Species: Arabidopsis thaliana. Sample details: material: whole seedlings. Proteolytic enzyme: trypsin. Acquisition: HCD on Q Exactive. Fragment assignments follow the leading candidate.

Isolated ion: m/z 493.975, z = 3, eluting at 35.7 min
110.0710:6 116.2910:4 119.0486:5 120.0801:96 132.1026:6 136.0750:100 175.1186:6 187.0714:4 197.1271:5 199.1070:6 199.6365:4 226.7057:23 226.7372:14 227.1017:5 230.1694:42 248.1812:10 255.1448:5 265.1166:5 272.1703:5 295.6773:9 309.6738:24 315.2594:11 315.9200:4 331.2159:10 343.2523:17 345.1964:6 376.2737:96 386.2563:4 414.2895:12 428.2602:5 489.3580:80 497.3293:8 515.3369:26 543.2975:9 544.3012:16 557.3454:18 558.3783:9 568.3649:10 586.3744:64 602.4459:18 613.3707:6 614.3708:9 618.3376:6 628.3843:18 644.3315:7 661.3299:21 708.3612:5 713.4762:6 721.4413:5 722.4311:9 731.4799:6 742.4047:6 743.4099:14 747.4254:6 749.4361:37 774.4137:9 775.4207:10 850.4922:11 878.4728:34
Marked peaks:
- y1, 376.2737
- y2, 489.3580
- y3, 602.4459
- y4, 731.4799
- b1, 343.2523
- b2, 414.2895
- b3, 515.3369
- b4, 586.3744
- b5, 749.4361
- b6, 878.4728
- y4-H2O, 713.4762
- b3-H2O, 497.3293
- b4-H2O, 568.3649
- a1, 315.2594
- a4, 558.3783
- a5, 721.4413
- a6, 850.4922
- immonium Y, 136.0750
- cleaved tag, 230.1694
Putative peptide: (tmt)-IATAYEILK(tmt) (confidence 0.99)
PTMs: a TMT 6/10/11-plex tag on the N-terminus and a TMT 6/10/11-plex tag on K9
Intensity explained: 57%
Backbone bonds with an ion: 8 of 8
Observed mass: 1478.903 Da